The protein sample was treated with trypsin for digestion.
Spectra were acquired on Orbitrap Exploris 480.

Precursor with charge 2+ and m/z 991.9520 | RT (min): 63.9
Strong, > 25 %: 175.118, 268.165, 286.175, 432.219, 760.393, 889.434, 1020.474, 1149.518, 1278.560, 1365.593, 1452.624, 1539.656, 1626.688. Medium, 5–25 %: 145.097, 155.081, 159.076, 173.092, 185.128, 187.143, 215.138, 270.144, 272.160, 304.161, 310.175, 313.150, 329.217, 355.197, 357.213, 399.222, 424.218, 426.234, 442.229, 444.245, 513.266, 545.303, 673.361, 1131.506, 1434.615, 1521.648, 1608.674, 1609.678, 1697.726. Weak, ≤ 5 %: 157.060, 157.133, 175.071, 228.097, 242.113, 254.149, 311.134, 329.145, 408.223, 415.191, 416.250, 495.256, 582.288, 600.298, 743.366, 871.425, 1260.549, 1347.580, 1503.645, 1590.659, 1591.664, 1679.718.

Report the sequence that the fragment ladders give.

Taking the precursor at m/z 991.9520 with its charge of 2+, we get a neutral mass of 1981.889 Da.

y ions read from the C-terminal end; the starting point is water plus a proton (19.018):
y1 175.118: +156.100 = R
y2 304.161: +129.043 = E
y3 432.219: +128.058 = Q
y4 545.303: +113.084 = L/I
y5 673.361: +128.058 = Q
y6 760.393: +87.032 = S
y7 889.434: +129.041 = E
y8 1020.474: +131.040 = M
y9 1149.518: +129.044 = E
y10 1278.560: +129.042 = E
y11 1365.593: +87.033 = S
y12 1452.624: +87.031 = S
y13 1539.656: +87.032 = S
y14 1626.688: +87.032 = S
y15 1697.726: +71.038 = A
Beyond the last y ion, up to the whole peptide (MH+): 285.17 = a gap, not read here

Here is the b series, read from the N-terminus and starting from a proton (1.007):
b2 173.092: +172.085 = tentatively A + T, order unknown
b3 286.175: +113.083 = L/I
b4 357.213: +71.038 = A
b5 444.245: +87.032 = S

Reading, N- to C-terminus: (172.085 Da)LASSSSEEMESQLQER (unresolved stretches are given as masses). Mass does not tell L from I, so L stands for either.

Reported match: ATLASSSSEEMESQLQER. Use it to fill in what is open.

172.085 Da is AT, whose residues add up to 172.085.
The peptide's calculated mass is 1981.890 Da.

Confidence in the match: 99%
Ions assigned:
| m/z | ion |
|---|---|
| 175.12 | y1+ +R |
| 304.16 | y2+ +E |
| 432.22 | y3+ +Q |
| 545.30 | y4+ +L |
| 673.36 | y5+ +Q |
| 760.39 | y6+ +S |
| 889.43 | y7+ +E |
| 1020.47 | y8+ +M |
| 1149.52 | y9+ +E |
| 1278.56 | y10+ +E |
| 1365.59 | y11+ +S |
| 1452.62 | y12+ +S |
| 1539.66 | y13+ +S |
| 1626.69 | y14+ +S |
| 1697.73 | y15+ +A |
| 173.09 | b2+ +AT |
| 286.18 | b3+ +L |
| 357.21 | b4+ +A |
| 444.25 | b5+ +S |
| 415.19 | y3-NH3+ |
| 743.37 | y6-NH3+ |
| 871.43 | y7-H2O+ |
| 1131.51 | y9-H2O+ |
| 1260.55 | y10-H2O+ |
| 1347.58 | y11-H2O+ |
| 1434.62 | y12-H2O+ |
| 1521.65 | y13-H2O+ |
| 1608.67 | y14-H2O+ |
| 155.08 | b2-H2O+ |
| 268.17 | b3-H2O+ |
| 426.23 | b5-H2O+ |
| 513.27 | b6-H2O+ |
| 600.30 | b7-H2O+ |
| 145.10 | a2+ |
| 329.22 | a4+ |
| 416.25 | a5+ |
| 157.06 | internal SS-H2O |
| 157.13 | internal LA-CO |
| 159.08 | internal AS |
| 175.07 | internal SS |
| 185.13 | internal LA |
| 187.14 | internal TL-CO |
| 215.14 | internal TL |
| 254.15 | internal LAS-H2O |
| 272.16 | internal LAS |
| 1609.68 | y14-H2O+ 13C |